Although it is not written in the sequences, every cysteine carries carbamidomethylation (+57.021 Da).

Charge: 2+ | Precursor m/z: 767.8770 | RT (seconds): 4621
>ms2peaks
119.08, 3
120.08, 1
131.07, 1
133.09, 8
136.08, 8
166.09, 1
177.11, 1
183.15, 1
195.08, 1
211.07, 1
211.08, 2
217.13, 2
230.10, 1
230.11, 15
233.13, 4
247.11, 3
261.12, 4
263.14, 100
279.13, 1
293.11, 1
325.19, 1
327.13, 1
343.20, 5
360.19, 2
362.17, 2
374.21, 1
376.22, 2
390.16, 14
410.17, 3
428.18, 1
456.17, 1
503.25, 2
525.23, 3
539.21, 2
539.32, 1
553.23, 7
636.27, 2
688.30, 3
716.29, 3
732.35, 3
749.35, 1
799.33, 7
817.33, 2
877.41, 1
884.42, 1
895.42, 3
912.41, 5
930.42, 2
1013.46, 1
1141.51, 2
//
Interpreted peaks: 166.09: y1 | 263.14: y2 | 376.22: y3 | 230.11: b2 | 343.20: b3 | 732.35: b6 | 895.42: b7 | 325.19: b3-H2O | 877.41: b7-H2O | 1141.51: b9-H2O | 233.13: int PY-CO | 261.12: int PY | 293.11: int YE | 327.13: int YY | 374.21: int LPY | 390.16: int PYE | 410.17: int YYT-H2O | 428.18: int YYT | 456.17: int YEY | 503.25: int LPYE | 553.23: int PYEY | 716.29: int PYEYY | 817.33: int PYEYYT | 120.08: F immonium | 136.08: Y immonium
Sequence: TQLPYEYYTLPF [99%]
Modifications: none; Calculated mass: 1533.7391 Da; Explained intensity: 77%; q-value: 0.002; Protein: Transmembrane 9 superfamily member (LOC116294763, A0A6P8HST3); Protein positions: 62-73; Observed mass: 1533.739 Da; Peptide ends: one end was not made by the enzyme

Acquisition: The biological material was derived from Actinia fragacea. Recorded for this sample: material: nematocysts; extract: SDT buffer protein extract, trypsin digest. Protease used: trypsin. Spectra were acquired on Q Exactive HF.